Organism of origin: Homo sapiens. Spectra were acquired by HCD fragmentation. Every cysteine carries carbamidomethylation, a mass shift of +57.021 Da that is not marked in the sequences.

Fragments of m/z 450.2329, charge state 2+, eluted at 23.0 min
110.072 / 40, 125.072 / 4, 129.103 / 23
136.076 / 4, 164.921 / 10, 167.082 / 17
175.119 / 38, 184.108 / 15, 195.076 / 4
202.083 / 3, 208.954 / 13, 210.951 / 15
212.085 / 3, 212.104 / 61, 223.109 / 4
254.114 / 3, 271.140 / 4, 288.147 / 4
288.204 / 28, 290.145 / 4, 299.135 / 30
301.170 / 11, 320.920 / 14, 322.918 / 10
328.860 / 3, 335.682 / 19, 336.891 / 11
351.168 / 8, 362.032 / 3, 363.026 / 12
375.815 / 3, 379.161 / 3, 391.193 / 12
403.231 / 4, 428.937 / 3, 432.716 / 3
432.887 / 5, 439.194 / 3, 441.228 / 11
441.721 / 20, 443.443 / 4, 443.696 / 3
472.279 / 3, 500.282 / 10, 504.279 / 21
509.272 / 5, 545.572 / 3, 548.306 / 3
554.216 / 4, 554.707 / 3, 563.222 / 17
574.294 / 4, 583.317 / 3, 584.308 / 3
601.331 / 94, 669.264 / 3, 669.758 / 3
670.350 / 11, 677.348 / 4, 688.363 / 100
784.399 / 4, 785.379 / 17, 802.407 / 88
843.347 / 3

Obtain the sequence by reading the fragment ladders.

The precursor ion (m/z 450.2329, charge 2+) has a neutral mass of 898.451 Da.

We read the y series from the C-terminus, starting from water plus a proton (19.018):
y1 175.119: +156.101 = R
y2 290.145: +115.026 = D
y3 391.193: +101.048 = T
y4 504.279: +113.086 = L/I
y5 601.331: +97.052 = P
y6 688.363: +87.032 = S
y7 802.407: +114.044 = N
Intact peptide (MH+) less the final y ion: 97.05 = P

b ladder as read from the N-terminus, with a proton (1.007) as the base:
b2 212.104: +211.097 = a gap that may be N + P (this step gives no order)
b3 299.135: +87.031 = S
b5 509.272: +210.137 = a gap that may be L/I + P (this step gives no order)
Spacing between the final b ion and MH+ minus water: 372.18 = tentatively W + W

The matching sequence is PNSPLTDR, which has a calculated mass of 898.451 Da. Caveat: nothing in these steps tells L from I.

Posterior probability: 99%
Annotation:
175.119 → y1+
184.108 → a2+
195.076 → b2-NH3+
202.083 → int(NS)
212.104 → b2+
271.140 → a3+
290.145 → y2+
299.135 → b3+
301.170 → y5++
335.682 → y6-H2O++
379.161 → b4-NH3+
391.193 → y3+
441.228 → parent-H2O++
441.721 → parent-NH3++
504.279 → y4+
509.272 → b5+
583.317 → y5-H2O+
584.308 → y5-NH3+
601.331 → y5+
670.350 → y6-H2O+
688.363 → y6+
784.399 → y7-H2O+
785.379 → y7-NH3+
802.407 → y7+